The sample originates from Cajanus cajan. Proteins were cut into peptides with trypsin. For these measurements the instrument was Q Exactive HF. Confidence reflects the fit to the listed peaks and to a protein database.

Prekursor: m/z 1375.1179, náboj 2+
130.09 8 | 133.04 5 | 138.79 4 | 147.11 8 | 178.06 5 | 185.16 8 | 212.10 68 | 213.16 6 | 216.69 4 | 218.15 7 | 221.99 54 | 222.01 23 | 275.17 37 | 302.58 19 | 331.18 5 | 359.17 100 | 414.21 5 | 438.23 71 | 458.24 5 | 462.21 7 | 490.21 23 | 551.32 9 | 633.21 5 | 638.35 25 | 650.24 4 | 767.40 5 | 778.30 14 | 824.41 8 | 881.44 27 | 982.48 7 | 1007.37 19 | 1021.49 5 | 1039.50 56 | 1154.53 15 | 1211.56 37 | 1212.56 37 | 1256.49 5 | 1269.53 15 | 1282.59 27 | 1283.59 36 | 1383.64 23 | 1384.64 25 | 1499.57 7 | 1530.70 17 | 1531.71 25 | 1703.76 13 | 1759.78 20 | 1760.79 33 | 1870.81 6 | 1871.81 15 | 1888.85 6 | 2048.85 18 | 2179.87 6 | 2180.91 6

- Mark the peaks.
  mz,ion
147.11,y_1
218.15,y_2
275.17,y_3
438.23,y_4
551.32,y_5
638.35,y_6
767.40,y_7
824.41,y_8
881.44,y_9
982.48,y_10
1039.50,y_11
1154.53,y_12
1211.56,y_13
1282.59,y_14
1383.64,y_15
1530.70,y_16
1759.78,y_19
213.16,b_2
130.09,y_1-NH3
1021.49,y_11-H2O
1870.81,y_20-NH3
2180.91,b_22-H2O
185.16,a_2
212.10,internal PN
359.17,internal PNF
490.21,internal PNFM
650.24,internal PNFMC[Carbamidomethyl]
778.30,internal PNFMC[Carbamidomethyl]Q
133.04,immonium C(cam)
1212.56,y_13 M+1
1283.59,y_14 M+1
1384.64,y_15 M+1
1531.71,y_16 M+1
1760.79,y_19 M+1

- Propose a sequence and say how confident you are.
  * VIPNFMC[Carbamidomethyl]QGGDFTAGN[Deamidated]GTGGESIYGAK 99%

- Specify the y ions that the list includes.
  y1, y2, y3, y4, y5, y6, y7, y8, y9, y10, y11, y12, y13, y14, y15, y16 and y19.